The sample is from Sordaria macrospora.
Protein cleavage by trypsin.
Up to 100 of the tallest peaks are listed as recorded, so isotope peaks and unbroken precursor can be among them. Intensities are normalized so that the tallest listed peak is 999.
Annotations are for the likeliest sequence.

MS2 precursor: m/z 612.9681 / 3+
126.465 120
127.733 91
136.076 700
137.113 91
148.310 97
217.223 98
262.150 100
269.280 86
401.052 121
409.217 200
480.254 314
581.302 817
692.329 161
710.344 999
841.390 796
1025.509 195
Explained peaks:
y2 +SR: 262.150
y3 +F: 409.217
y4 +A: 480.254
y5 +T: 581.302
y6 +E: 710.344
y7 +M: 841.390
y9 +AL: 1025.509
y6-H2O: 692.329
immonium Y: 136.076
Interpretation: AAYETLYALMETAFSR (0.90)
Mods: none | Theoretical neutral mass: 1835.8764 Da | Matched intensity: 86% | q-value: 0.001 | Organism: Sordaria macrospora | Observed mass: 1835.882 Da